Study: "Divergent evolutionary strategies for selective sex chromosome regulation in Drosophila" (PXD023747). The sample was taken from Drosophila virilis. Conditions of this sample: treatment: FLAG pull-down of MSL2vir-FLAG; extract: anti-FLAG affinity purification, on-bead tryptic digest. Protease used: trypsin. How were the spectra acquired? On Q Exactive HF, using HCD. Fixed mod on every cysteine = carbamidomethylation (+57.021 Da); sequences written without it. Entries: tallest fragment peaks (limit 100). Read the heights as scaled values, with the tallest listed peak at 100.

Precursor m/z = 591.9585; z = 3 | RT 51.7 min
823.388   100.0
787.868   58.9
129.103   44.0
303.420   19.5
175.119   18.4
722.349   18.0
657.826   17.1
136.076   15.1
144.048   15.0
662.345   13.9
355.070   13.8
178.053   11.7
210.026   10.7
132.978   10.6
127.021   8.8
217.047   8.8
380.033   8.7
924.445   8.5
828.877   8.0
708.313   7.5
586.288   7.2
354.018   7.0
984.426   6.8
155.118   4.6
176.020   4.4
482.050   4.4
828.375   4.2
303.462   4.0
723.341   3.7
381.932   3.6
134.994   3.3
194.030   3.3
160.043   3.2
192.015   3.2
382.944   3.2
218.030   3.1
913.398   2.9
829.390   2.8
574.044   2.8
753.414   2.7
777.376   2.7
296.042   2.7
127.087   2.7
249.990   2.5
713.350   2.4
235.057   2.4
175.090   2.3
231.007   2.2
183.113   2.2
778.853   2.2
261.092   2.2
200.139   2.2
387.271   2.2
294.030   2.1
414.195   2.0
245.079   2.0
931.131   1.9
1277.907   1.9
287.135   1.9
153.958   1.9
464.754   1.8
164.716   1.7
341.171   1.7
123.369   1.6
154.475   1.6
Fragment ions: y1 175.12; y6 662.35; y7 777.38; y8 924.45; y11++ 657.83; y12++ 722.35; y13++ 787.87; y14++ 823.39; b2 200.14; y2-NH3 287.14; y12-H2O++ 713.35; b2-NH3 183.11; prec-NH3+++ 586.29; ME internal 261.09; imm Y 136.08
Best candidate: KAMEAYRFDSSALER - firm, 99%
PTMs: none; Error: +1.2 ppm; Share of listed intensity explained: 49%; Backbone bonds with an ion: 8 of 14; Source protein: AAA+ ATPase domain-containing protein (Dvir\GJ23507, B4LWT4); Protein's organism: Drosophila virilis; Precursor neutral mass: 1772.854 Da; Residues the ladder does not order: A5-R7, S10-E14